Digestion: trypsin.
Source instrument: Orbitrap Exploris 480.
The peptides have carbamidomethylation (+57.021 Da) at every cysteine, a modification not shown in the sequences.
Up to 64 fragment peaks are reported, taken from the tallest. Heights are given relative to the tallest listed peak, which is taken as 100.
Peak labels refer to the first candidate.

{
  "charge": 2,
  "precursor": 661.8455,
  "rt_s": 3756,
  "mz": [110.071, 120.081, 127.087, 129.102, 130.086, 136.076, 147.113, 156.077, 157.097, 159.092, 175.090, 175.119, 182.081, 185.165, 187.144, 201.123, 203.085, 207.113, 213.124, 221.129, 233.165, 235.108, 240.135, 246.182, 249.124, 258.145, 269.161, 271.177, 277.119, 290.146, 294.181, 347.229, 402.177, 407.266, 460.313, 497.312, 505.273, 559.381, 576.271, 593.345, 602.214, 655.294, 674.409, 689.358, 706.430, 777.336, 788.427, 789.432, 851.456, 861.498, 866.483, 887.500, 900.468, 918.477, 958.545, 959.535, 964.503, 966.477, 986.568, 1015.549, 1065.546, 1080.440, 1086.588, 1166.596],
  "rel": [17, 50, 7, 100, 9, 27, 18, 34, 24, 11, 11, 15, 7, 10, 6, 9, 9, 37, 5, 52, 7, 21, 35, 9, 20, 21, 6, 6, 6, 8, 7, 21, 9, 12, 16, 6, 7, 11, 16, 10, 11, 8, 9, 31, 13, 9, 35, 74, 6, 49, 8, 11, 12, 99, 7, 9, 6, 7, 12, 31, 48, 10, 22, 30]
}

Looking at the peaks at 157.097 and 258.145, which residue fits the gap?
Spacing 101.048 -> threonine (T), residue mass 101.048.

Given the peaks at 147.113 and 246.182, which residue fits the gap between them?
The step is 99.069; valine (V) has residue mass 99.068 and matches it.

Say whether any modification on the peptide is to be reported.
No, nothing to report.

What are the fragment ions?
m/z 147.113: y1 +K
m/z 246.182: y2 +V
m/z 347.229: y3 +T
m/z 460.313: y4 +L
m/z 559.381: y5 +V
m/z 674.409: y6 +D
m/z 789.432: y7 +D
m/z 918.477: y8 +E
m/z 1065.546: y9 +F
m/z 1166.596: y10 +T
m/z 157.097: b2 +GV
m/z 258.145: b3 +T
m/z 130.086: y1-NH3
m/z 900.468: y8-H2O
m/z 240.135: b3-H2O
m/z 129.102: a2
m/z 201.123: int VT
m/z 221.129: int TF-CO
m/z 249.124: int TF
m/z 277.119: int FE
m/z 120.081: imm. F

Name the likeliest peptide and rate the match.
1. GVTFEDDVLTVK - confident

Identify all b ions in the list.
b2 and b3.

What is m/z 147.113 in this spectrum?
The peak at m/z 147.113 is the ion y1, which here means the last residue (K), charge 1+.